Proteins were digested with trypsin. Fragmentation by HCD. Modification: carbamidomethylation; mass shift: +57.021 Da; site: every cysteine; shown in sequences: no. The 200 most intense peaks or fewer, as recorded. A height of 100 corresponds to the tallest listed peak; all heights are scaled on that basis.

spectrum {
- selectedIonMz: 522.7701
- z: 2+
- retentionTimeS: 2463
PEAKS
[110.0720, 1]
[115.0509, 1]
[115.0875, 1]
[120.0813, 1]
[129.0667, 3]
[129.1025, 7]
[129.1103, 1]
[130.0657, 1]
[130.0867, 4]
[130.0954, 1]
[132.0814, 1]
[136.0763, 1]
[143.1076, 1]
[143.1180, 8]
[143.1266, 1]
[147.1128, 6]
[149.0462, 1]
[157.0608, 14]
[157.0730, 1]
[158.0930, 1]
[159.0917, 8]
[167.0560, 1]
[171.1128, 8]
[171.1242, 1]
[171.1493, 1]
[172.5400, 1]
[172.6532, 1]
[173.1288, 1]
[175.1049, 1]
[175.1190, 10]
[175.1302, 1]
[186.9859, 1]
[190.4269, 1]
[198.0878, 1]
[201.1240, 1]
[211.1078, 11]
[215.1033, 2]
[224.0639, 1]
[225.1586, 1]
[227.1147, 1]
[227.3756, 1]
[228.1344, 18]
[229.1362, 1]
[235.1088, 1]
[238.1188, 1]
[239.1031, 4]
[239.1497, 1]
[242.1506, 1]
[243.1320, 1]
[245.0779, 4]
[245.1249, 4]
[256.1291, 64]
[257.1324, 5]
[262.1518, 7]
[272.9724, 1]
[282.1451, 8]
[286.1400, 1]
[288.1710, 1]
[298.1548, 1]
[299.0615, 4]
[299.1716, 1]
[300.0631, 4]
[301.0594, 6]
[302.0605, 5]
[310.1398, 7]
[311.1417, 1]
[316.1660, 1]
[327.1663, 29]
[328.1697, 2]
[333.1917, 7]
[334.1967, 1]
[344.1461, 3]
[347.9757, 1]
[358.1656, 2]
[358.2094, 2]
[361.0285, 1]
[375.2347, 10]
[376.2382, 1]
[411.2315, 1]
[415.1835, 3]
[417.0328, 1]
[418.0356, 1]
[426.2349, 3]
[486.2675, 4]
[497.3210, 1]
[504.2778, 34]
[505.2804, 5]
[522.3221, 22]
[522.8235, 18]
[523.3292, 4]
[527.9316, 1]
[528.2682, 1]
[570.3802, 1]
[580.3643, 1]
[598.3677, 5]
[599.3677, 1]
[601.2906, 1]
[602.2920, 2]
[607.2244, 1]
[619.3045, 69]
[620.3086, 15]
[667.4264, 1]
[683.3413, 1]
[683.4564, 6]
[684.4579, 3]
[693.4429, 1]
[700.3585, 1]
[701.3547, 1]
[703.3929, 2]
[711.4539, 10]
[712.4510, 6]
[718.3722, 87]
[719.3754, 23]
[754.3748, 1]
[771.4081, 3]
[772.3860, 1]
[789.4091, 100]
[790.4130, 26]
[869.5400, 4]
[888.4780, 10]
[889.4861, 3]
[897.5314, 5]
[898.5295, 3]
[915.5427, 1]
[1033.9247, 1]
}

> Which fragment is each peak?
175.12: y1+, 262.15: y2+, 375.23: y3+, 504.28: y4+, 619.30: y5+, 718.37: y6+, 789.41: y7+, 888.48: y8+, 157.06: b1+, 256.13: b2+, 327.17: b3+, 426.23: b4+, 158.09: y1-NH3+, 245.12: y2-NH3+, 358.21: y3-NH3+, 486.27: y4-H2O+, 601.29: y5-H2O+, 700.36: y6-H2O+, 772.39: y7-NH3+, 238.12: b2-H2O+, 239.10: b2-NH3+, 310.14: b3-NH3+, 129.07: a1+, 228.13: a2+, 299.17: a3+, 143.12: internal VA-CO, 171.11: internal VA, 173.13: internal LS-CO, 201.12: internal LS, 215.10: internal VD, 243.13: internal EL, 245.08: internal DE, 286.14: internal AVD, 344.15: internal VDE, 415.18: internal AVDE, 229.14: a2+ 13C, 257.13: b2+ 13C, 311.14: b3-NH3+ 13C, 328.17: b3+ 13C, 376.24: y3+ 13C, 505.28: y4+ 13C, 620.31: y5+ 13C, 719.38: y6+ 13C, 790.41: y7+ 13C, 889.49: y8+ 13C

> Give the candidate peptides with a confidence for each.
(ac)-NVAVDELSR, probability 0.99

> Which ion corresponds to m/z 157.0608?
m/z 157.0608: b1+, the first residue (N), charge 1+.